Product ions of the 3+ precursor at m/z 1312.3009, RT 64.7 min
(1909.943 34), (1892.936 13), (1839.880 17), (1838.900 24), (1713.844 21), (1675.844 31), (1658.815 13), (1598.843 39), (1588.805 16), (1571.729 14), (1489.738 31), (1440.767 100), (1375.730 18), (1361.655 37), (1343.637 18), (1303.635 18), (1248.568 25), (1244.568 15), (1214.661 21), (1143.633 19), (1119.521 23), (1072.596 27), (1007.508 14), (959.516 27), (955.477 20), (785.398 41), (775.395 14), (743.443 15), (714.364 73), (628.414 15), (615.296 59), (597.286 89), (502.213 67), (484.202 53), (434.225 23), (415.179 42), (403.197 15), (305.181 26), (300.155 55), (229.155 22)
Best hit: VWELGGC(+57.02)ANKEVLDYSTPTTN(+0.98)GTPEAALSEDINLIR
Conf.: very likely
PTMs: carbamidomethylation on C7 and deamidation on N21
Monoisotopic mass: 3933.8942 Da
Precursor error: -3.4 ppm
Source protein: Signal recognition particle receptor subunit alpha (SRPRA, P08240)
Residues: 247-282
Precursor neutral mass: 3933.881 Da
Order taken from the database: V1-E11, L13-D14, Y15-T20, G22-T23, P24-E25, S29-E30, I32-R36
Marked peaks: ELG internal 300.155; PTTN(+0.98) internal 415.179; y5 628.414; y6 743.443; y8 959.516; y9 1072.596; y10 1143.633; y11 1214.661; b11 1244.568; b12 1343.637; y13 1440.767; b14 1571.729; y15 1598.843; y16 1713.844

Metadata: Sample species: Homo sapiens. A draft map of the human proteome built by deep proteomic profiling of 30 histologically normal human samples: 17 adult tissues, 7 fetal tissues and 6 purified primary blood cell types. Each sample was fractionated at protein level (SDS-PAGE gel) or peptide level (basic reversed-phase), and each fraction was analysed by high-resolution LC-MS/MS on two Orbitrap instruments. Experimental condition: clinical group: histologically normal; time: fetal; material: testis; extract: basic reversed-phase peptide fractionation; method: basic reversed-phase fractionation, LTQ Orbitrap Elite; fraction: 07. The protein sample was treated with trypsin for digestion. Precursors were fragmented using HCD.